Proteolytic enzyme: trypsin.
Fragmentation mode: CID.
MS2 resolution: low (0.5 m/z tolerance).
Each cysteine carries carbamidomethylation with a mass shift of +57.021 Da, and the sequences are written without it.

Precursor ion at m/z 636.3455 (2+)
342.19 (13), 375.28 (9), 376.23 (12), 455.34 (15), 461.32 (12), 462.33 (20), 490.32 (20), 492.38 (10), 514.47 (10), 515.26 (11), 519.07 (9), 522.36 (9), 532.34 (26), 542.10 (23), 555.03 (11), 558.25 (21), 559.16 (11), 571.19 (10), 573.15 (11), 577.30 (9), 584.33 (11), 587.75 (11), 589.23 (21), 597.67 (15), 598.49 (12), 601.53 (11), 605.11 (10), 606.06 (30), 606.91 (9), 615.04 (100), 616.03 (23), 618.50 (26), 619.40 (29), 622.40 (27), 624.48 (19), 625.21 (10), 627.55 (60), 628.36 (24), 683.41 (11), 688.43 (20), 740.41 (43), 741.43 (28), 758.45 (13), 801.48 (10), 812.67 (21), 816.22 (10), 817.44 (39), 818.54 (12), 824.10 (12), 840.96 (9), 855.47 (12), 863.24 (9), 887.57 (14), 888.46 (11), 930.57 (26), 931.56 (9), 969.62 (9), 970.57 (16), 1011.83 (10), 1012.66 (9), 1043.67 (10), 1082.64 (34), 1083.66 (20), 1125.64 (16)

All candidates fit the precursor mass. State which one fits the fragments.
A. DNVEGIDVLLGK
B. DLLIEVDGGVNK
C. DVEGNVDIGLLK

The answer is DLLIEVDGGVNK, option B.

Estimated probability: 98%
Assigned peaks:
- 342.19: b3
- 455.34: b4
- 522.36: y10^2
- 584.33: b5
- 589.23: y6
- 627.55: parent-18^2
- 683.41: b6
- 688.43: y7
- 817.44: y8
- 818.54: y8+i
- 855.47: b8
- 930.57: y9
- 931.56: y9+i
- 1043.67: y10
- 1125.64: b11